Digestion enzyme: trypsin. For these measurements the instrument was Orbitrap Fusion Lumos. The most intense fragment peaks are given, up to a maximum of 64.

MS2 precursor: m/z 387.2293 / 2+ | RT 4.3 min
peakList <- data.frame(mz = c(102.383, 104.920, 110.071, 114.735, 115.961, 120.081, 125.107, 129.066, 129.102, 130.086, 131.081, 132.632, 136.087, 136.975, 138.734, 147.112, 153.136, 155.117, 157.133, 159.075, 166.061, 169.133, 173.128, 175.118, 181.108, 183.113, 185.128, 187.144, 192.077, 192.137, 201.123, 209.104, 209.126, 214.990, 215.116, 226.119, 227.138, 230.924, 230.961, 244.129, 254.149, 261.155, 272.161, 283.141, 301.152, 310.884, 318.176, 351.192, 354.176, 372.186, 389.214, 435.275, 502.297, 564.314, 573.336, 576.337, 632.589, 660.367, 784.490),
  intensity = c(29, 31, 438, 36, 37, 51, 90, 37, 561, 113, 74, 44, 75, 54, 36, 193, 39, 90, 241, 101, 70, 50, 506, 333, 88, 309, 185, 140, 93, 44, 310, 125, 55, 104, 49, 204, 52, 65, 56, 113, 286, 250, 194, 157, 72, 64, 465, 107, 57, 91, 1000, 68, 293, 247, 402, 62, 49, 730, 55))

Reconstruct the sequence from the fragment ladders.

The precursor has m/z 387.2293 and charge 2+, which gives a neutral mass of 772.444 Da.

Start at 19.018 (water plus a proton) and follow the y series from the C-terminus:
y1 147.112: +128.094 = K
y2 261.155: +114.043 = N
y3 318.176: +57.021 = G
y4 389.214: +71.038 = A
y5 502.297: +113.083 = L/I
y6 573.336: +71.039 = A
y7 660.367: +87.031 = S
Intact peptide (MH+) less the final y ion: 113.08 = L/I

b ladder as read from the N-terminus, with a proton (1.007) as the base:
b2 201.123: +200.116 = a gap that could be L/I + S, or T + V
b3 272.161: +71.038 = A

The matching peptide is LSAIAGNK; 772.444 Da is its calculated mass. The steps do not tell L from I, so the letters chosen there are not shown by the ladders.

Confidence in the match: 0.99
Peak assignments:
mz,ion
129.07,AG internal
129.10,y1-H2O
130.09,y1-NH3
131.08,SA-CO internal
147.11,y1
157.13,AI-CO internal
159.08,SA internal
173.13,a2
183.11,b2-H2O
185.13,AI internal
201.12,b2
244.13,y2-NH3
254.15,b3-H2O
261.16,y2
272.16,b3
301.15,y3-NH3
318.18,y3
372.19,y4-NH3
389.21,y4
502.30,y5
573.34,y6
660.37,y7